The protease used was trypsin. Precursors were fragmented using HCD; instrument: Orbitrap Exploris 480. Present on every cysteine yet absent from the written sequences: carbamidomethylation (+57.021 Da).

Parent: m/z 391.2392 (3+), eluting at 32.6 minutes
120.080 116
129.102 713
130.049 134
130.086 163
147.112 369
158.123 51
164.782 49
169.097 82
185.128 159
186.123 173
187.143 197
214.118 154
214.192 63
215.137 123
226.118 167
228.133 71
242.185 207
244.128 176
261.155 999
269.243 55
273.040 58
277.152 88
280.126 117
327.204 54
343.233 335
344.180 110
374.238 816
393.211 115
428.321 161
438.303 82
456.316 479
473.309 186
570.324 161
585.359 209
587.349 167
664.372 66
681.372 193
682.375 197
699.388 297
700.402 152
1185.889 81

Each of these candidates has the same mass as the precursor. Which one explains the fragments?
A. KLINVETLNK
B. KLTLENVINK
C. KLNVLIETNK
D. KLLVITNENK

Choose B, KLTLENVINK.

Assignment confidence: almost certain, 99%
Peak labels:
m/z 129.102: y1-18
m/z 130.086: y1-17
m/z 147.112: y1
m/z 186.123: internal NV-28
m/z 187.143: internal LT-28
m/z 214.118: internal NV
m/z 214.192: a2
m/z 215.137: internal LT
m/z 228.133: internal IN
m/z 242.185: b2
m/z 244.128: y2-17
m/z 261.155: y2
m/z 327.204: internal NVI
m/z 343.233: b3
m/z 344.180: internal TLE
m/z 374.238: y3
m/z 428.321: a4
m/z 438.303: b4-18
m/z 456.316: b4
m/z 473.309: y4
m/z 570.324: y5-17
m/z 585.359: b5
m/z 587.349: y5
m/z 682.375: b6-17